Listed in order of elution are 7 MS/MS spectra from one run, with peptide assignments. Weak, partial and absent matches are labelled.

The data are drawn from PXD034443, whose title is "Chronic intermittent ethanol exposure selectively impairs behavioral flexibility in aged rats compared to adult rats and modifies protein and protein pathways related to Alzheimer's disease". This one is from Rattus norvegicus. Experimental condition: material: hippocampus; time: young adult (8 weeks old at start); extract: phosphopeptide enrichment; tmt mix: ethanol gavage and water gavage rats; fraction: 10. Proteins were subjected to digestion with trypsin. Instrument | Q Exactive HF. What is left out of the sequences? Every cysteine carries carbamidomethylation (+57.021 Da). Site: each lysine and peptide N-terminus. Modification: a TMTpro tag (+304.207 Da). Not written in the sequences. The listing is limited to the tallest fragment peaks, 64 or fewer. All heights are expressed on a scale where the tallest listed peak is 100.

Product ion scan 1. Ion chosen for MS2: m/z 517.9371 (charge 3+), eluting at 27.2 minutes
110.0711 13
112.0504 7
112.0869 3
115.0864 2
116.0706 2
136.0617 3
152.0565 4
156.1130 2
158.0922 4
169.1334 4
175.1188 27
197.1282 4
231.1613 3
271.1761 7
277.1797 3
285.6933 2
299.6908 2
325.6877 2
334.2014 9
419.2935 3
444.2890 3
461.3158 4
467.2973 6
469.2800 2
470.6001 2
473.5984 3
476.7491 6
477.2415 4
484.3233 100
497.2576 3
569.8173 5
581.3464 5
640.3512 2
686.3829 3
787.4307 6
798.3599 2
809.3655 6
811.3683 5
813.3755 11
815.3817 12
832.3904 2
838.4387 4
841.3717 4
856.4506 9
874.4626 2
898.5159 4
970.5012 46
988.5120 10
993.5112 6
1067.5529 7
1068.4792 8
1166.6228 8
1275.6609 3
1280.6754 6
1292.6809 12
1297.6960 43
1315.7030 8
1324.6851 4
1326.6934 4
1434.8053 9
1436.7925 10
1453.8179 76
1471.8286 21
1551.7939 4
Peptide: RHS[Phospho]TSDPVLR
Certainty: firm, 99%
Matched intensity: 48% | Taxon: Rattus norvegicus
Fragment matches: y4+ (484.3233), b6-H3PO4+ (970.5012), y1+ (175.1188), imm. H (110.0711), b3-H3PO4++ (334.2014), y8-H3PO4+ (856.4506), b8-H3PO4+ (1166.6228), b6+ (1068.4792), b7-H3PO4+ (1067.5529), y2-NH3+ (271.1761), y9-H3PO4+ (993.5112), y7+ (787.4307), y4-NH3+ (467.2973), b2-NH3+ (581.3464), int(PV-CO) (169.1334), p+ (1551.7939), y1-NH3+ (158.0922), b1+ (461.3158), int(PV) (197.1282), b1++ (231.1613), y6+ (686.3829), imm. R-NH3 (112.0869), y9-H3PO4++ (497.2576), b2++ (299.6908), b9-H3PO4++ (640.3512)

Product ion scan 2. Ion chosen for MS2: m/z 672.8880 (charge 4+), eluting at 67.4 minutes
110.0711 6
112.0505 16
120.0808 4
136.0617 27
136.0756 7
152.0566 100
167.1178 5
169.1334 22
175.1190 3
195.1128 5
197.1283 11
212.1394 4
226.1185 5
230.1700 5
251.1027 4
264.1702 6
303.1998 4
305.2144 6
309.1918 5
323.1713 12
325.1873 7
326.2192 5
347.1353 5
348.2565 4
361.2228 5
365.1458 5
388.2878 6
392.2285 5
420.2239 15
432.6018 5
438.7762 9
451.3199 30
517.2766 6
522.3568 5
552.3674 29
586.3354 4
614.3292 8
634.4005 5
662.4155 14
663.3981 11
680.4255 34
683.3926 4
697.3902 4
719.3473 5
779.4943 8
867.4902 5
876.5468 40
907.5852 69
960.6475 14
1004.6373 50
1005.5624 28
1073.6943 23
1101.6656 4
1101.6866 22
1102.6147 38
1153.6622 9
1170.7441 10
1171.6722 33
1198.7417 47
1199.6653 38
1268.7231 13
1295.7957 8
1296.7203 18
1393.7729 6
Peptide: SKT[Phospho]PPPPPPPQPVQTK
Certainty: good, 85%
Alternatives: S[Phospho]KTPPPPPPPQPVQTK, speculative, 10%
The site of the modification is ambiguous.
Matched intensity: 68% | Taxon: Rattus norvegicus
Fragment matches (best match): b3-H3PO4+ (907.5852), b4-H3PO4+ (1004.6373), b6-H3PO4+ (1198.7417), y5+ (876.5468), b4+ (1102.6147), b5+ (1199.6653), y3+ (680.4255), a5+ (1171.6722), y1+ (451.3199), y2+ (552.3674), b3+ (1005.5624), b5-H3PO4+ (1101.6866), int(PV-CO) (169.1334), b6+ (1296.7203), int(PPPQ) (420.2239), y3-H2O+ (662.4155), a6+ (1268.7231), int(PPQ) (323.1713), y3-NH3+ (663.3981), int(PV) (197.1283), y5++ (438.7762), int(PPPPPQ) (614.3292), y4+ (779.4943), b7-H3PO4+ (1295.7957), int(QPV) (325.1873), int(PPPPQ) (517.2766), b7+ (1393.7729), intact tag (305.2144), int(PP) (195.1128), int(PQ) (226.1185), int(PP-CO) (167.1178), y7+ (1101.6656), b7++ (697.3902)

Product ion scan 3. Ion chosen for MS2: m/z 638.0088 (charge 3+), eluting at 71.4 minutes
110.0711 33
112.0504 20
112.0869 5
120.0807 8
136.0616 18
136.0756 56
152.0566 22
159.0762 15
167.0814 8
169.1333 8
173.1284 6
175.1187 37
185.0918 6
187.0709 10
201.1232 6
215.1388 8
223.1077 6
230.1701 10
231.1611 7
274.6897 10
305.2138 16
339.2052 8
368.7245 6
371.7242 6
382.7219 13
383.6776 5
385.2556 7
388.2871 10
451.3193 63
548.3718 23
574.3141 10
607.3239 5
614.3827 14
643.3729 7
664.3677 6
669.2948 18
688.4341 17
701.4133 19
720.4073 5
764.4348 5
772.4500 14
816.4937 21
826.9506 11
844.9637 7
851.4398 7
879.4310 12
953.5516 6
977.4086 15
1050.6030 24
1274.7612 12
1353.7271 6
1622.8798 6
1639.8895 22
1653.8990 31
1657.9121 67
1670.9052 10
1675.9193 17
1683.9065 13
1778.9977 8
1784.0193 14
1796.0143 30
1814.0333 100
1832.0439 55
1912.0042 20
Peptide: RFS[Phospho]SPHQSLLSIR
Certainty: tentative, 60%
Alternatives: RFSS[Phospho]PHQSLLSIR, speculative, 35%
The site of the modification is ambiguous.
Fragment matches (best match): y1+ (175.1187), imm. H (110.0711), y9+ (1050.6030), y7+ (816.4937), p+ (1912.0042), y6+ (688.4341), intact tag (305.2138), b4-H3PO4++ (382.7219), b3-H3PO4++ (339.2052), imm. F (120.0807), b1++ (231.1611), y8+ (953.5516), y12-H3PO4+ (1353.7271), imm. R-NH3 (112.0869), b4-H3PO4+ (764.4348), b10-H3PO4++ (720.4073), b8-H3PO4++ (607.3239)

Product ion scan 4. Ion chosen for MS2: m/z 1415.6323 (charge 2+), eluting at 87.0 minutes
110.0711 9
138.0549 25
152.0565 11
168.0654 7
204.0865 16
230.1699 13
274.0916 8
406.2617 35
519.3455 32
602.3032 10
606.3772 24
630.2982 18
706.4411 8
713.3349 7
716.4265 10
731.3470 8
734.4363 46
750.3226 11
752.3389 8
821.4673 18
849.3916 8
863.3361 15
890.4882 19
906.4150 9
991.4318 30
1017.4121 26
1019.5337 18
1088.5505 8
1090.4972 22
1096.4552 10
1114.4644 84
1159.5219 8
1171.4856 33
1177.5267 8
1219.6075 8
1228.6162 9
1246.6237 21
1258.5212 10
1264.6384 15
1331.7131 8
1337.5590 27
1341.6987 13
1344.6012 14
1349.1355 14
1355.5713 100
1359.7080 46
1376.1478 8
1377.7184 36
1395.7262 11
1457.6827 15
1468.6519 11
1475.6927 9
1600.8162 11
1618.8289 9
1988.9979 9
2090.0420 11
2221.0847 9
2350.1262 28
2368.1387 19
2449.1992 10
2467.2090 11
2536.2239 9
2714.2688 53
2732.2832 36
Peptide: TLSQSS[Phospho]ESGTLPSGPPGHTMEVSC
Certainty: fair, 75%
Alternatives: TLSQSSES[Phospho]GTLPSGPPGHTMEVSC, speculative, 20%
The site of the modification is ambiguous.
Taxon: Rattus norvegicus
Fragment matches (best match): y13+ (1355.5713), y10+ (1114.4644), b4+ (734.4363), b11-H3PO4+ (1377.7184), b1+ (406.2617), y11+ (1171.4856), b2+ (519.3455), y13-H2O+ (1337.5590), y9+ (1017.4121), b3+ (606.3772), b21-H3PO4+ (2368.1387), b6-H3PO4+ (890.4882), b5+ (821.4673), b7-H3PO4+ (1019.5337), b10-H3PO4+ (1264.6384), b11-H2O+ (1457.6827), y7+ (863.3361), b10-H2O+ (1344.6012), b22-H3PO4+ (2467.2090), y14+ (1468.6519), b4-H2O+ (716.4265), y10-H2O+ (1096.4552), y12+ (1258.5212), imm. H (110.0711), b11+ (1475.6927), b14-H3PO4+ (1618.8289), a4+ (706.4411)

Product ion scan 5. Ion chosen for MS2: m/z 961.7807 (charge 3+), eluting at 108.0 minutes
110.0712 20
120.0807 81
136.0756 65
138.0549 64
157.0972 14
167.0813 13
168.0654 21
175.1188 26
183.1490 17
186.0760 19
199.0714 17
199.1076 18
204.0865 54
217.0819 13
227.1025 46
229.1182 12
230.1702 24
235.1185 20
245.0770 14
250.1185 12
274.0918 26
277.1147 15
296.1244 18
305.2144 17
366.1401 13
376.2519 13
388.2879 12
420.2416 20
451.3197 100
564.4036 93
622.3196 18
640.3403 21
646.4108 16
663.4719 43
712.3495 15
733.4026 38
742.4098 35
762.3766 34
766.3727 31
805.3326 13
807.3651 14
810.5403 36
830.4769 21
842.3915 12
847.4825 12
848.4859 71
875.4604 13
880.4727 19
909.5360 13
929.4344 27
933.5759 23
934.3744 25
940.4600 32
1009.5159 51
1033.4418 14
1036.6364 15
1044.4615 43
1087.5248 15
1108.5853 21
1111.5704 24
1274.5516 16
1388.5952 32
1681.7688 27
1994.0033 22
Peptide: AMDSGYDTENYES[Phospho]PEFVLK
Certainty: good, 90%
Alternatives: AMDSGYDTENY[Phospho]ESPEFVLK, speculative, 5%
The site of the modification is ambiguous.
Matched intensity: 36% | Taxon: Rattus norvegicus
Fragment matches (best match): y1+ (451.3197), y2+ (564.4036), imm. F (120.0807), imm. Y (136.0756), b7+ (1044.4615), y3+ (663.4719), y4+ (810.5403), b10+ (1388.5952), b5+ (766.3727), b6+ (929.4344), b3+ (622.3196), intact tag (305.2144), b9+ (1274.5516), y6+ (1036.6364), b1+ (376.2519)

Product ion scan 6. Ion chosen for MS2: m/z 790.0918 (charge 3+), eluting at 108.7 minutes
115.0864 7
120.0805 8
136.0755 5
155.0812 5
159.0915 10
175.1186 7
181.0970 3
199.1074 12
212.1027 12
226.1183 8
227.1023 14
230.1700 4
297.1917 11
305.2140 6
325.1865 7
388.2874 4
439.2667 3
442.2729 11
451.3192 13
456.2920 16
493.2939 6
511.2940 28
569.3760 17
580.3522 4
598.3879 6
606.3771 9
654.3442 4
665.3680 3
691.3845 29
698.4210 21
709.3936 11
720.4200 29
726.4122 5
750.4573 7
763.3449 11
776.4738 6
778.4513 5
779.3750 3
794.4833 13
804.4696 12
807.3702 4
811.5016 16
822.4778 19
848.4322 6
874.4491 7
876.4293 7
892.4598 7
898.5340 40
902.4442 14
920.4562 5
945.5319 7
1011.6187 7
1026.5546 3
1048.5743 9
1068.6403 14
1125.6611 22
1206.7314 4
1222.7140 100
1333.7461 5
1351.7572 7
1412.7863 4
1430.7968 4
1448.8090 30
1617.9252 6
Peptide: HS[Phospho]PTLPEPGGLSLELPLAR
Certainty: firm, 98%
Matched intensity: 66% | Taxon: Rattus norvegicus
Fragment matches: y12+ (1222.7140), y8+ (898.5340), y14+ (1448.8090), b2-H3PO4+ (511.2940), y11+ (1125.6611), y6+ (698.4210), b5-H3PO4+ (822.4778), y5+ (569.3760), y4+ (456.2920), y7+ (811.5016), b5-H2O+ (902.4442), int(PE) (227.1023), y10+ (1068.6403), y7-NH3+ (794.4833), int(PGG) (212.1027), int(PT) (199.1074), b4-H3PO4+ (709.3936), b1+ (442.2729), b7-H3PO4+ (1048.5743), y1+ (175.1186), y9+ (1011.6187), a5+ (892.4598), y13+ (1351.7572), int(PGGL) (325.1865), intact tag (305.2140), int(PG) (155.0812), y13-H2O+ (1333.7461), b5+ (920.4562), b4+ (807.3702), y14-H2O+ (1430.7968), y4-NH3+ (439.2667), int(PT-H2O) (181.0970), a4+ (779.3750)

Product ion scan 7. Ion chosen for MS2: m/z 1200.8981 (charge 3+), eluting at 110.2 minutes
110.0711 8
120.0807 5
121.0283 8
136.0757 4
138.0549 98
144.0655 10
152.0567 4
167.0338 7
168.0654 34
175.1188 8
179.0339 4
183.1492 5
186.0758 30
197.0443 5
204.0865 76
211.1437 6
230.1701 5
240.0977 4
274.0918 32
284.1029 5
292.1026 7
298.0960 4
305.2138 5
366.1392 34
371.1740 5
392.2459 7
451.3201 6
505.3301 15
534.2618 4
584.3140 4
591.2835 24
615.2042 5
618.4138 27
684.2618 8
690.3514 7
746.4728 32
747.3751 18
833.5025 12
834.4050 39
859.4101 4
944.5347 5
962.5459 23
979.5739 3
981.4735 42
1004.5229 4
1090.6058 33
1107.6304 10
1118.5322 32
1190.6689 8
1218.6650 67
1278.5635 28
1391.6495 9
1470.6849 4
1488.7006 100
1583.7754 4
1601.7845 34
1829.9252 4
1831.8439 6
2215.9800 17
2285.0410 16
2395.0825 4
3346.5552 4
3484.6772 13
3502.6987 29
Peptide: SLLQSEQQPS[Phospho]WTDDLPLCHFSGVGSASNR
Certainty: fair, 65%
Alternatives: SLLQSEQQPSWT[Phospho]DDLPLCHFSGVGSASNR, speculative, 35%
The site of the modification is ambiguous.
Taxon: Rattus norvegicus
Fragment matches (best match): y14+ (1488.7006), b8+ (1218.6650), y10+ (981.4735), y9+ (834.4050), y15+ (1601.7845), b7+ (1090.6058), b4+ (746.4728), y11+ (1118.5322), y12+ (1278.5635), b3+ (618.4138), y6+ (591.2835), b6+ (962.5459), y8+ (747.3751), y21-H3PO4+ (2285.0410), b2+ (505.3301), b5+ (833.5025), y13+ (1391.6495), a8+ (1190.6689), y1+ (175.1188), imm. H (110.0711), y7+ (690.3514), b1+ (392.2459), y17+ (1831.8439), int(LP) (211.1437), intact tag (305.2138), int(LP-CO) (183.1492), int(PLC) (371.1740), b6-H2O+ (944.5347), imm. F (120.0807), y14-H2O+ (1470.6849), int(CH) (298.0960), y5+ (534.2618), y15-H2O+ (1583.7754)